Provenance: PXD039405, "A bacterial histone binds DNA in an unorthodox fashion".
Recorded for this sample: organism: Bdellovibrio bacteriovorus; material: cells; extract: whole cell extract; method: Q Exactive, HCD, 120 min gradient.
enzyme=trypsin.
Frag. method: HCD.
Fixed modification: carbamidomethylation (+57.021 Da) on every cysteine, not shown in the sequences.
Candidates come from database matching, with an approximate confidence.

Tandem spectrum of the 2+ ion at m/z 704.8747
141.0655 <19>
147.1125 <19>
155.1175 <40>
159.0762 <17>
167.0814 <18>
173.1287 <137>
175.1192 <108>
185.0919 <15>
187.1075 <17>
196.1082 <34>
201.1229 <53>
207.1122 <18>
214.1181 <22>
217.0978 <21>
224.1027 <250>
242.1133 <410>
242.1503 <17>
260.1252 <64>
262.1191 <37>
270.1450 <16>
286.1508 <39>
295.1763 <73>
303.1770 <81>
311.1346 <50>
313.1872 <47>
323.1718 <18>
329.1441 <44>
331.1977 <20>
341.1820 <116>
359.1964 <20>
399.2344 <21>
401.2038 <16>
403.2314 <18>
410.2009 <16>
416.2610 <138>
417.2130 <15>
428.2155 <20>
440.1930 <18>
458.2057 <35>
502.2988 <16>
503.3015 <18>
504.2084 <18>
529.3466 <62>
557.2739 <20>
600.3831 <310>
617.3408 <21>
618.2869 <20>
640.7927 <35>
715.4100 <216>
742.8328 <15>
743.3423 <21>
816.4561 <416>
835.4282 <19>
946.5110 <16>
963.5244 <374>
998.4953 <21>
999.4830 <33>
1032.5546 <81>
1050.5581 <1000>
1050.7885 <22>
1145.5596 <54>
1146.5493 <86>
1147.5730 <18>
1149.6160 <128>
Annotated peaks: 175.1192 y1+ +R; 303.1770 y2+ +Q; 416.2610 y3+ +I; 529.3466 y4+ +I; 600.3831 y5+ +A; 715.4100 y6+ +D; 816.4561 y7+ +T; 963.5244 y8+ +F; 1050.5581 y9+ +S; 1149.6160 y10+ +V; 159.0762 b2+ +GT; 260.1252 b3+ +T; 359.1964 b4+ +V; 286.1508 y2-NH3+; 399.2344 y3-NH3+; 946.5110 y8-NH3+; 1032.5546 y9-H2O+; 141.0655 b2-H2O+; 242.1133 b3-H2O+; 341.1820 b4-H2O+; 428.2155 b5-H2O+; 331.1977 a4+; 173.1287 int(TV-CO); 187.1075 int(VS); 201.1229 int(TV); 242.1503 int(IQ); 401.2038 int(TDAI)
Call: GTTVSFTDAIIQR [0.99]
Modified residues: none
Error: -0.7 ppm
Intensity explained: 76%
Backbone bonds with an ion: 11 of 12
Species: Bdellovibrio bacteriovorus
Precursor neutral mass: 1407.735 Da
Order not shown by the fragments: G1-T2